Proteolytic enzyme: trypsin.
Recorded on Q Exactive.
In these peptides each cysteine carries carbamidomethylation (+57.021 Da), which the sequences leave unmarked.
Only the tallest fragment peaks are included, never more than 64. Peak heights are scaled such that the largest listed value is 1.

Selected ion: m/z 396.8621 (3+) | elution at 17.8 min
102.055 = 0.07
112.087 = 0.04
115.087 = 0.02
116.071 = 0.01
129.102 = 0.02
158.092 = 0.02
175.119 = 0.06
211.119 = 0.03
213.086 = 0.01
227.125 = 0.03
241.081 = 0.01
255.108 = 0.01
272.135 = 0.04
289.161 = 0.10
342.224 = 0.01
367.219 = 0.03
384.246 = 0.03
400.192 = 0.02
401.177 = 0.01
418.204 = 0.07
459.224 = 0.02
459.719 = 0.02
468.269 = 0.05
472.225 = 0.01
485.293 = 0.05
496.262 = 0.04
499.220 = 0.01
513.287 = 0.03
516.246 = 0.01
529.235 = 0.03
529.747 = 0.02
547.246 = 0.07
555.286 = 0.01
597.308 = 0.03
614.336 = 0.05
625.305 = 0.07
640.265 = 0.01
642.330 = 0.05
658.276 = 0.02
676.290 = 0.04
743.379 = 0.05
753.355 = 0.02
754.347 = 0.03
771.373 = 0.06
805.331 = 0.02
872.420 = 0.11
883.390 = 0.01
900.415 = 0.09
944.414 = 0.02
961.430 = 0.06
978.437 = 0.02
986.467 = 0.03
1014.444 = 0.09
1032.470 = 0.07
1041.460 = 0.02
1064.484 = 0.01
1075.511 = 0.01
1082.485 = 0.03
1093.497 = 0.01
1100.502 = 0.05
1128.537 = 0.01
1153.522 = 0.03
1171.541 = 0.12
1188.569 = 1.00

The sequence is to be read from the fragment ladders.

Precursor m/z 396.8621, charge 3+, neutral mass 1187.564 Da.

y ladder from the C-terminus, baseline water + proton = 19.018:
y1 175.119: +156.101 = R
y2 289.161: +114.042 = N
y3 418.204: +129.043 = E
y4 547.246: +129.042 = E
y5 676.290: +129.044 = E
y6 805.331: +129.041 = E
y7 961.430: +156.099 = R
Taking the last y ion from MH+ leaves 227.14 = a gap consistent with A + R, or L/I + N, or Q + V

b ions: N-terminus first, starting mass one proton (1.007):
b? 384.246: +383.239 = an open gap
b? 513.287: +129.041 = E
b? 642.330: +129.043 = E
b? 771.373: +129.043 = E
b? 900.415: +129.042 = E
Whole peptide (MH+, less water) minus the last b ion: 270.15 = a gap consistent with N + R

The steps fix {227.14}REEEENR, where a mass stands for residues that they leave open.

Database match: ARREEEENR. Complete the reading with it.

AR weighs 227.138, for the gap of 227.14.
Whole peptide: calculated 1187.564 Da, measured 1187.564.

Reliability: very strong
Identified fragments: 1188.569 parent, 872.420 a7, 289.161 y2, 900.415 b7, 547.246 y4, 102.055 imm(E), 418.204 y3, 625.305 b5-NH3, 771.373 b6, 175.119 y1, 961.430 y7, 743.379 a6, 485.293 a4, 1100.502 y8-NH3, 614.336 a5, 642.330 b5, 496.262 b4-NH3, 112.087 imm(R-NH3), 272.135 y2-NH3, 676.290 y5, 529.235 y4-H2O, 754.347 b6-NH3, 367.219 b3-NH3, 384.246 b3, 513.287 b4, 211.119 b2-NH3, 805.331 y6, 658.276 y5-H2O, 158.092 y1-NH3, 753.355 b6-H2O, 400.192 y3-H2O, 401.177 y3-NH3, 883.390 b7-NH3, 499.220 b8-NH3++